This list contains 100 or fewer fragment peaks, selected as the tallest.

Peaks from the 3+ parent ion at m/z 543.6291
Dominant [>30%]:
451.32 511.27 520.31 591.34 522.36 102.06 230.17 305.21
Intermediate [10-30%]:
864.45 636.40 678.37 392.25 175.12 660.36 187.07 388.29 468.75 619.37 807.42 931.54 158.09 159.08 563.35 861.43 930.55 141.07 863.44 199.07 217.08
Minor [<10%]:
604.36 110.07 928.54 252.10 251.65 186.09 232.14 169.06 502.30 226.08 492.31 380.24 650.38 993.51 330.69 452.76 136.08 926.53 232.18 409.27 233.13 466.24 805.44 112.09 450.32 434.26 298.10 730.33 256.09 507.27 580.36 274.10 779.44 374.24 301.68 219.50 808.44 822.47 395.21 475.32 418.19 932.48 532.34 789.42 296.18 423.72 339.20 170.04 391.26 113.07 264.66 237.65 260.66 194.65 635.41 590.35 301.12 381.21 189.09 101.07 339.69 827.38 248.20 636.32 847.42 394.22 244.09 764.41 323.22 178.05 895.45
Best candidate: [TMTpro]-SQASEGENAK[TMTpro], near certain
PTMs: a TMTpro tag on the N-terminus and a TMTpro tag on K10
Molecular formula: C55[13C]14H115N15[15N]4O25
Monoisotopic mass: 1627.8663 Da
Matched intensity: 47%
Peak labels:
451.32,y1
522.36,y2
636.40,y3
822.47,y5
392.25,b1
520.31,b2
591.34,b3
678.37,b4
807.42,b5
864.45,b6
619.37,y3-NH3
805.44,y5-NH3
502.30,b2-H2O
660.36,b4-H2O
492.31,a2
563.35,a3
650.38,a4
256.09,internal SEG-H2O
274.10,internal SEG
301.12,internal GEN
101.07,imm Q
102.06,imm E
305.21,whole tag

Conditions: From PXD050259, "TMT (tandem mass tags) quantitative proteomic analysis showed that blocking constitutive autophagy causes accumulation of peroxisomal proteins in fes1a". The origin of the sample is Arabidopsis thaliana. Conditions of this sample: material: seedlings; medium: MS solid medium. Proteins were cut into peptides with trypsin. The measurements used Q Exactive HF as the mass spectrometer and HCD for fragmentation.